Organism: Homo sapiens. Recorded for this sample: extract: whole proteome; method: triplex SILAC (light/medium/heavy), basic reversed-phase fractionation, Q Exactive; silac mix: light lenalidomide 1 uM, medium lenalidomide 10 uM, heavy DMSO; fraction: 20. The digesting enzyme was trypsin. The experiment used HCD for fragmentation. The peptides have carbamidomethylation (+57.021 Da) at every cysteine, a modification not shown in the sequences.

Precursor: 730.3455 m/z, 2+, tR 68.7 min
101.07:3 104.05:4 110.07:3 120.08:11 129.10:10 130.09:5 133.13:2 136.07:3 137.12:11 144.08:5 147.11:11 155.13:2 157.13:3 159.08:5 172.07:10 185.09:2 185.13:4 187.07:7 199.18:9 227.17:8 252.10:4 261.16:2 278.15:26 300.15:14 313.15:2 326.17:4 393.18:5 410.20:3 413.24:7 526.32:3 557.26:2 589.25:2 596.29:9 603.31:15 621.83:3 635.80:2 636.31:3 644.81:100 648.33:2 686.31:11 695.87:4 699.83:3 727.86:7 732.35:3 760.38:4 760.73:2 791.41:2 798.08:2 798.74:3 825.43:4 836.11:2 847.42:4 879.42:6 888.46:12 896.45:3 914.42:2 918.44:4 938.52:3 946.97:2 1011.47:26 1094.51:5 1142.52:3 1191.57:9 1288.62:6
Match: [Carbamyl]-QPPSQFEPLDMK [99%]
Mods: carbamylation on the N-terminus
Chemical formula: C64H98N16O21S
Theoretical neutral mass: 1458.6813 Da
Error: -3.3 ppm
Matched intensity: 60%
Protein: DNA replication licensing factor MCM7 (MCM7, P33993)
Taxon: Homo sapiens
Peak identities:
101.07,Imm-Q
104.05,Imm-M
120.08,Imm-F
129.10,y1-H2O+
130.09,y1-NH3+
144.08,a1+
147.11,y1+
172.07,b1+
185.09,PS internal
252.10,b2-NH3+
278.15,y2+
313.15,PSQ internal
326.17,PLD internal
393.18,y3+
410.20,PPSQ internal
589.25,PSQFE internal
596.29,y10++
603.31,y5+
635.80,y11-H2O++
636.31,y11-H2O++ isotope
644.81,y11++
686.31,PPSQFE internal
732.35,y6+
879.42,y7+
1094.51,y9+
1191.57,y10+
1288.62,y11+